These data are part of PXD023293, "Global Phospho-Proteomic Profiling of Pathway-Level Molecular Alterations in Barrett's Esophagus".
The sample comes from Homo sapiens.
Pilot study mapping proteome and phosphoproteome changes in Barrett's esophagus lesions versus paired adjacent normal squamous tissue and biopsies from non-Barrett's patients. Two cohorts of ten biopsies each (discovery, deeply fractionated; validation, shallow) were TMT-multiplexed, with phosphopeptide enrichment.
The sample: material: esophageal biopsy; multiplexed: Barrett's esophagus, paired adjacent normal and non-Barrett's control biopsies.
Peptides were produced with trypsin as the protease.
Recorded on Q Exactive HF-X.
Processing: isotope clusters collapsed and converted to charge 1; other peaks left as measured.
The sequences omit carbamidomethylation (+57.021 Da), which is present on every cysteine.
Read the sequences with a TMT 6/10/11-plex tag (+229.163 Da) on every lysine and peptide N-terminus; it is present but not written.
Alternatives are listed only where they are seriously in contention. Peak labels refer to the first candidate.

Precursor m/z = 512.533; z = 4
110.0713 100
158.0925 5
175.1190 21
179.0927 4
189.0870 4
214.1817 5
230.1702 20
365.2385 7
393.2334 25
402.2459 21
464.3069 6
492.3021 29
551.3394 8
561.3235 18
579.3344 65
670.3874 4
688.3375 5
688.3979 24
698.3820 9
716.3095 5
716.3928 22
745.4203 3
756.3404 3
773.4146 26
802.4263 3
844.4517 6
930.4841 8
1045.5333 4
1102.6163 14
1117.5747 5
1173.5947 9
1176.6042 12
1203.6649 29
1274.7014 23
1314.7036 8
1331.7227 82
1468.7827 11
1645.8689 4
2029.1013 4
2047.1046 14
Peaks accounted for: 110.0713 -> immonium H, 158.0925 -> y1-NH3, 175.1190 -> y1, 230.1702 -> tag ion, 365.2385 -> a1, 393.2334 -> b1, 402.2459 -> y3, 464.3069 -> a2, 492.3021 -> b2, 551.3394 -> a3, 561.3235 -> b3-H2O, 579.3344 -> b3, 688.3375 -> y6, 688.3979 -> a4, 698.3820 -> b4-H2O, 716.3928 -> b4, 745.4203 -> a5, 773.4146 -> b5, 844.4517 -> b6, 1102.6163 -> y8, 1203.6649 -> y9, 1274.7014 -> y10, 1314.7036 -> y11-NH3, 1331.7227 -> y11, 1468.7827 -> y12, 1645.8689 -> b12, 2047.1046 -> prec
Putative peptide: YVSHGATGKGNDQVR
ID confidence: high, 99%
Modifications: only the fixed ones | Elemental formula: C82[13C]8H145N25[15N]2O27 | Theoretical neutral mass: 2046.1012 Da | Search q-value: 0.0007 | Protein: Argininosuccinate synthase (ASS1, P00966) | Species: Homo sapiens | Neutral mass: 2046.103 Da | Residues the ladder does not order: G8-K9, G10-D12, Q13-V14